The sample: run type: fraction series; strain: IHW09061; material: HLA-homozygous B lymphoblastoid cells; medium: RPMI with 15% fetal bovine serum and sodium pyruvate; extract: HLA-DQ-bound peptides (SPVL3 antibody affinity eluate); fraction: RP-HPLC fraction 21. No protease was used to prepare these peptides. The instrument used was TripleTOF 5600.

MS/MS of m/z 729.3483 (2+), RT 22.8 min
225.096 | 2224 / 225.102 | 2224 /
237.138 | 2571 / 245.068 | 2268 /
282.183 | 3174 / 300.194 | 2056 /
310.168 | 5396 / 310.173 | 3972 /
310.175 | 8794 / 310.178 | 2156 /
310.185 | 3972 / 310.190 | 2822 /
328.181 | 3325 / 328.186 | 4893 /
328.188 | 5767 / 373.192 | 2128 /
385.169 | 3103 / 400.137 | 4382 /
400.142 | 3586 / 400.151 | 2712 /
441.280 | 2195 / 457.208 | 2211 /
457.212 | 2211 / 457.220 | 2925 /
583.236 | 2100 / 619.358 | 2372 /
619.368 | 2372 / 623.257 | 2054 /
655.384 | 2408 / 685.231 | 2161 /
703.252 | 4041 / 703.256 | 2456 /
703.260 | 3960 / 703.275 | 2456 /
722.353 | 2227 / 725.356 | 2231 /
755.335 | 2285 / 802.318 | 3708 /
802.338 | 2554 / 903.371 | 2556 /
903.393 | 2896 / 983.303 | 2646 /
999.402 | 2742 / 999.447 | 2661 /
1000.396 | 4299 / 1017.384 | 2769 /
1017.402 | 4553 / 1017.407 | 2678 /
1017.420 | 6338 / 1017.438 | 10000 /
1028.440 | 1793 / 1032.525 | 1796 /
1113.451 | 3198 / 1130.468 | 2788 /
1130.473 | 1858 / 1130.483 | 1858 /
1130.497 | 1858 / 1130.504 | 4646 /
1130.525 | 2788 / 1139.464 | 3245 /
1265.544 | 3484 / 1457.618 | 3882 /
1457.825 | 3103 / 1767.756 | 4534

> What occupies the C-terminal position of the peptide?
Aspartate (D)

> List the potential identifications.
[Acetyl]-VSVINTVDTSHED, probability 99%

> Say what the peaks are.
310.175 b3-H2O, 328.186 b3, 1000.396 y9-NH3, 703.252 y6, 802.318 y7, 400.142 y3, 1113.451 y10-NH3, 999.402 y9-H2O, 1017.407 y9, 903.371 y8, 685.231 y6-H2O, 300.194 a3, 1130.497 y10

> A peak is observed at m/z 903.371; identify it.
The signal at m/z 903.371 corresponds to y8, namely the last 8 residues (TVDTSHED), charge 1+.